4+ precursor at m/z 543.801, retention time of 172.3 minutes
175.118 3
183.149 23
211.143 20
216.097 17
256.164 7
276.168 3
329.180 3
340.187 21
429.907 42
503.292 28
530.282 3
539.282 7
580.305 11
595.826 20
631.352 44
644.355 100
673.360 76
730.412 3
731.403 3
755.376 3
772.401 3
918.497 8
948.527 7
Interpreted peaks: y6 (673.360), y8 +FK (948.527), y9^2 +E (539.282), y10^2 +L (595.826), y11^2 +P (644.355), y11^3 (429.907), b2 +TN (216.097), b3 +L (329.180), b8 (772.401), y9-H2O^2 (530.282), b8-NH3 (755.376), internal-LP-CO (183.149), internal-LP (211.143), internal-FK (276.168), internal-PLE (340.187)
Hits: {"TNLVGMGVLPLEFKPGTDRK": 0.90}
Elemental formula: C97H162N26O28S; Protein: aconitate hydratase (acnA-II, Q88KF4); Location: 774-793; Taxon: Pseudomonas putida; Precursor neutral mass: 2171.175 Da; Residues whose order the peaks leave open: T1-N2, V4-V8, F13-K14, P15-K20

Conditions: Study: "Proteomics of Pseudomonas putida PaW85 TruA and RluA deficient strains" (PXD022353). Sample species: Pseudomonas putida KT2440. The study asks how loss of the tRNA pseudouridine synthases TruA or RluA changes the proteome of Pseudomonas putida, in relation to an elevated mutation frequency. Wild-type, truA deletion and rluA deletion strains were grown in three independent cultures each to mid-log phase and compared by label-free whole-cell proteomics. Experimental condition: strain: PaW85 (KT2440 isogenic); material: whole cells; genotype: rluA deletion; medium: M9 glucose + casamino acids; time: mid-log phase. Proteins were digested with trypsin. Acquisition was done on LTQ Orbitrap XL.